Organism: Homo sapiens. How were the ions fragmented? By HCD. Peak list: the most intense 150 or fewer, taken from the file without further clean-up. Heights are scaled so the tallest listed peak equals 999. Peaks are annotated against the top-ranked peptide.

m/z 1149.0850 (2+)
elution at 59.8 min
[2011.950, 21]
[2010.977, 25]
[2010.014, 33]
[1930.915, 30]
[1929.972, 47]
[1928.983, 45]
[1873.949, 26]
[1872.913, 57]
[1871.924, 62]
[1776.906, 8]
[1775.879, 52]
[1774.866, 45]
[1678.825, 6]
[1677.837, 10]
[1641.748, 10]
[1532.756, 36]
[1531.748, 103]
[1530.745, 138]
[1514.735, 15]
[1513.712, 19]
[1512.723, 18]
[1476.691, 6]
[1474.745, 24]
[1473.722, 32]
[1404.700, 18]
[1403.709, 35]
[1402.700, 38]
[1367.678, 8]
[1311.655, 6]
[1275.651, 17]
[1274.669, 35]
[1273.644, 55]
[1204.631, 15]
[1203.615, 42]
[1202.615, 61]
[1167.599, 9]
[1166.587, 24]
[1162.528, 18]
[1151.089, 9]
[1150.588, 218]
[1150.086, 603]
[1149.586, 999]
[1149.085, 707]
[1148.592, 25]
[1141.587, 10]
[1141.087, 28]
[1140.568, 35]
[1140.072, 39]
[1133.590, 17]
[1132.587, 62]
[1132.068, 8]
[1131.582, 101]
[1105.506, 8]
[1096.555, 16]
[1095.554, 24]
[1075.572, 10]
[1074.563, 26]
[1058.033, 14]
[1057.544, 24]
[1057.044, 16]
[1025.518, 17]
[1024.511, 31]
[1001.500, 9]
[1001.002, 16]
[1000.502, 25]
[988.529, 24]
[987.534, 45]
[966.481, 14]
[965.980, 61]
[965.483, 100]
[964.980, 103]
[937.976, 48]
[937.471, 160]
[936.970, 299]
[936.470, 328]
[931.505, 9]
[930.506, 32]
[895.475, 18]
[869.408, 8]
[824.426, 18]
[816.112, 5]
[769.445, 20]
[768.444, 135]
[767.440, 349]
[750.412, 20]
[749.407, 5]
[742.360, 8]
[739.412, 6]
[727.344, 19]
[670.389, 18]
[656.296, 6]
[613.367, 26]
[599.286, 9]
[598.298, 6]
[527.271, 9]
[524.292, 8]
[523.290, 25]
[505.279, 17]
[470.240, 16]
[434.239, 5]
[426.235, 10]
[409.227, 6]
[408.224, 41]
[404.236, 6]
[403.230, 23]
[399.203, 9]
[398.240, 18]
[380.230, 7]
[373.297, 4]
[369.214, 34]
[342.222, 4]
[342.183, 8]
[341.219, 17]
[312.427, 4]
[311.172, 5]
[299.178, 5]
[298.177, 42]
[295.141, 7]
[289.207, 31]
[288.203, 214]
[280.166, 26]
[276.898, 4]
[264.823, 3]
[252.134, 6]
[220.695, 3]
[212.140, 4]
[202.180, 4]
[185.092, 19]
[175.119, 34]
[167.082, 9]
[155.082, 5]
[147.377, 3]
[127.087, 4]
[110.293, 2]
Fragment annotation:
127.087,GP-CO internal
155.082,GP internal
167.082,b2-H2O
175.119,y1
185.092,b2
252.134,GPP internal
280.166,b3-H2O
288.203,y2
289.207,y2 13C
298.177,b3
299.178,b3 13C
341.219,a4
342.183,PPF internal
342.222,a4 13C
369.214,b4
398.240,a5
399.203,GPPF internal
403.230,y3
404.236,y3 13C
408.224,b5-H2O
409.227,b5-H2O 13C
426.235,b5
470.240,PPFGA internal
505.279,b6-H2O
523.290,b6
524.292,b6 13C
599.286,PPFGAE internal
613.367,y5
670.389,y6
749.407,b8-H2O
750.412,y7-NH3
767.440,y7
768.444,y7 13C
769.445,y7 13C2
824.426,b9
895.475,b10
930.506,y8
931.505,y8 13C
936.470,y19²⁺
936.970,y19²⁺ 13C
937.471,y19²⁺ 13C2
937.976,y19²⁺ 13C3
964.980,y20²⁺
965.483,y20²⁺ 13C
965.980,y20²⁺ 13C2
966.481,y20²⁺ 13C3
987.534,y9
988.529,y9 13C
1000.502,y21²⁺
1001.002,y21²⁺ 13C
1001.500,y21²⁺ 13C2
1024.511,b11
1025.518,b11 13C
1057.044,y22²⁺
1057.544,y10-NH3
1074.563,y10
1075.572,y10 13C
1095.554,b12
1096.555,b12 13C
1131.582,y11
1132.587,y11 13C
1133.590,y11 13C2
1140.072,precursor-H2O²⁺
1140.568,precursor-H2O²⁺ 13C
1149.085,precursor²⁺
1149.586,precursor²⁺ 13C
1150.086,precursor²⁺ 13C2
1150.588,precursor²⁺ 13C3
1166.587,b13
1167.599,b13 13C
1202.615,y12
1203.615,y12 13C
1273.644,y13
1367.678,b16
1402.700,y14
1403.709,y14 13C
1473.722,y15
1512.723,b17-H2O
1513.712,y16-NH3
1530.745,b17
1531.748,b17 13C
1532.756,b17 13C2
1677.837,y17
1774.866,y18
1775.879,y18 13C
1871.924,y19
1872.913,y19 13C
1928.983,y20
1929.972,y20 13C
What it could be: {"PSLAGPPFGAEAAGSGYPGPLDLR": "very strong, 99%"}
Modifications: none
Elemental formula: C104H157N27O32
Calculated monoisotopic mass: 2296.1488 Da
Precursor error: +2.9 ppm
Matched intensity: 92%
Protein: Doublesex- and mab-3-related transcription factor B1 (DMRTB1, Q96MA1)
Location: 155-178
Organism: Homo sapiens
Residues the ladder does not order: P1-S2, F8-G9, P20-L21